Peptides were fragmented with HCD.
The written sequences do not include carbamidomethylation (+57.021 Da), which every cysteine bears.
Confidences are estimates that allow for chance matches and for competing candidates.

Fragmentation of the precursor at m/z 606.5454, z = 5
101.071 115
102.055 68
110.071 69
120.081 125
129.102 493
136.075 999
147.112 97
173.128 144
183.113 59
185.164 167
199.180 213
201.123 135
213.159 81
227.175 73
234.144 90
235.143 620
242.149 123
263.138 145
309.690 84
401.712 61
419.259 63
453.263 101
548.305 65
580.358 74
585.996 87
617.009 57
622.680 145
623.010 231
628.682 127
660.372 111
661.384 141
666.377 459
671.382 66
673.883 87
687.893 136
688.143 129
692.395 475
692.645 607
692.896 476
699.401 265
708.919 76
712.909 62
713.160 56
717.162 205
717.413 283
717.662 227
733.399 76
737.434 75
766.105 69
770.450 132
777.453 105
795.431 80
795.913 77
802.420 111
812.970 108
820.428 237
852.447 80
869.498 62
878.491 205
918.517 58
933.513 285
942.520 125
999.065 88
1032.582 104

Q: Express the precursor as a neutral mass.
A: Using (m/z − 1.00728) × 5, the mass is 3027.691 Da.

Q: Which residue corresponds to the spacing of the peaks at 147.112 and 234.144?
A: Observed difference: 87.032. Matching residue: serine (S). Residue mass: 87.032.

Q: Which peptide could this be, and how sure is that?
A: YVNRLSSLVIQMAHKEIKEKLEGKSK (99%)

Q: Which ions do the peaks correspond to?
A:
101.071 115 imm(Q)
102.055 68 imm(E)
110.071 69 imm(H)
120.081 125 unassigned
129.102 493 y1-H2O
136.075 999 imm(Y)
147.112 97 y1
173.128 144 LS-CO internal
183.113 59 LS-H2O internal
185.164 167 LV-CO internal
199.180 213 unassigned
201.123 135 LS internal
213.159 81 LV internal
227.175 73 unassigned
234.144 90 y2
235.143 620 a2
242.149 123 IQ internal
263.138 145 b2
309.690 84 unassigned
401.712 61 b7-H2O^2+
419.259 63 y4
453.263 101 unassigned
548.305 65 y5
580.358 74 y10^2+
585.996 87 y15^3+
617.009 57 unassigned
622.680 145 unassigned
623.010 231 unassigned
628.682 127 y16^3+
660.372 111 unassigned
661.384 141 y6
666.377 459 y17^3+
671.382 66 unassigned
673.883 87 unassigned
687.893 136 unassigned
688.143 129 unassigned
692.395 475 unassigned
692.645 607 unassigned
692.896 476 unassigned
699.401 265 y18^3+
708.919 76 y12^2+
712.909 62 unassigned
713.160 56 unassigned
717.162 205 unassigned
717.413 283 unassigned
717.662 227 unassigned
733.399 76 b6
737.434 75 unassigned
766.105 69 y20^3+
770.450 132 unassigned
777.453 105 y13^2+
795.431 80 unassigned
795.913 77 unassigned
802.420 111 b7-H2O
812.970 108 y14^2+
820.428 237 b7
852.447 80 unassigned
869.498 62 unassigned
878.491 205 y15^2+
918.517 58 y8
933.513 285 b8
942.520 125 y16^2+
999.065 88 y17^2+
1032.582 104 b9

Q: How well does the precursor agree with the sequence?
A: Calculated m/z 606.5453 implies an error of +0.1 ppm.